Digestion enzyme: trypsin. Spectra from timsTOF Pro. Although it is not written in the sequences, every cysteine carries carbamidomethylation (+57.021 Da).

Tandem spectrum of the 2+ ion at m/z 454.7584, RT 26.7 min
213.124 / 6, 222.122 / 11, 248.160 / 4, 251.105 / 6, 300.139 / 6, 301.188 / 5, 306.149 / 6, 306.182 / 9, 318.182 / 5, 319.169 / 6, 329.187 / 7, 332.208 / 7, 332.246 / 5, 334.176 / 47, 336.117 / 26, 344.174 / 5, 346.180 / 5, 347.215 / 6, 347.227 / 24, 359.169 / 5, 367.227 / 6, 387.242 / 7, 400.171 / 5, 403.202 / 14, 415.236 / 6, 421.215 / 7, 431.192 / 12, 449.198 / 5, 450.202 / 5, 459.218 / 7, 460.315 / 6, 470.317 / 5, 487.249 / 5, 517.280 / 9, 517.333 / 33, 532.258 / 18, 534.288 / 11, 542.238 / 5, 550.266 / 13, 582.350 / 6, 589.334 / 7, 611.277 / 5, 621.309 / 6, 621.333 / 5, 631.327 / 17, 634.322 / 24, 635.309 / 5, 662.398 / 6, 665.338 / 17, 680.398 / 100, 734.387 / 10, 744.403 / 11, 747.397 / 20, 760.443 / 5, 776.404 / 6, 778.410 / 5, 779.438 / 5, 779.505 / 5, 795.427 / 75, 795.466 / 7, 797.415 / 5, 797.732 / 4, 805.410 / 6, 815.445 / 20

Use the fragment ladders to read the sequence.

A precursor at m/z 454.7584 with charge 2+ means a neutral mass of 907.502 Da.

y ladder (C-terminus first), start = water + proton (19.018):
y2 248.160: +229.142 = a gap (could be K + T, in either order)
y3 347.227: +99.067 = V
y4 460.315: +113.088 = L/I
y5 517.333: +57.018 = G
y6 680.398: +163.065 = Y
y7 795.427: +115.029 = D
Between the last y ion and the whole peptide (MH+): 113.08 = L/I

That gives LDYGLV[229.142]; these steps do not settle the rest. Read L as L or I.

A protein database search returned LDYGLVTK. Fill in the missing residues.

TK accounts for the 229.142 gap (calc. 229.143).
Total: 907.501 Da calculated, 907.502 Da from the precursor.

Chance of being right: 0.99
Labelled peaks: 248.16 y2+, 347.23 y3+, 460.32 y4+, 517.33 y5+, 680.40 y6+, 795.43 y7+, 449.20 b4+, 662.40 y6-H2O+, 778.41 y7-NH3+, 431.19 b4-H2O+, 744.40 b7-H2O+, 334.18 int. YGL, 336.12 int. DYG